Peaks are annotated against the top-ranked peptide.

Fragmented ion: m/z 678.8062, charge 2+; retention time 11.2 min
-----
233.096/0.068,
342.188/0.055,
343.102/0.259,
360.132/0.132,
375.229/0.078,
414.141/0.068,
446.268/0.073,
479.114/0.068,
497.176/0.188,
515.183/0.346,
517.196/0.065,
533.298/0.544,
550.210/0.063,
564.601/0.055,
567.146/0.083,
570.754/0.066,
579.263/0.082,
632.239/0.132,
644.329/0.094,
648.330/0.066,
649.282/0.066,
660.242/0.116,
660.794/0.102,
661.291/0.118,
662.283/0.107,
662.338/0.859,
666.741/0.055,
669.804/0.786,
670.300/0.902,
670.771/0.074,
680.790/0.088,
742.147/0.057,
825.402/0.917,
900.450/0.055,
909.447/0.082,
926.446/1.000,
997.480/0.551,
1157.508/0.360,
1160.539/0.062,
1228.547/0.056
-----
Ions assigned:
* 343.102 = b3-17
* 360.132 = b3
* 375.229 = y3
* 414.141 = b4-17
* 446.268 = y4
* 515.183 = b5-17
* 533.298 = y5
* 570.754 = y10-17^2+
* 579.263 = y10^2+
* 644.329 = y6-18
* 662.338 = y6
* 669.804 = precursor-18^2+
* 670.300 = precursor-17^2+
* 825.402 = y7
* 926.446 = y8
* 997.480 = y9
* 1157.508 = y10
* 1228.547 = y11
Proposed sequence: QAC(cam)ATYESASLR
Assignment confidence: 99%
Alternatives: none
Mods: carbamidomethylation on C3
Molecular formula: C55H89N17O21S
Error: -11.9 ppm
Share of listed intensity explained: 80%
Cleavages seen: 9 of 11
Observed mass: 1355.598 Da
Order not shown by the fragments: S10-R12

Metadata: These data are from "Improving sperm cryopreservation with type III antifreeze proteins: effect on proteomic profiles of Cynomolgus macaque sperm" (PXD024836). The proteins were cleaved with trypsin. Instrument | timsTOF Pro.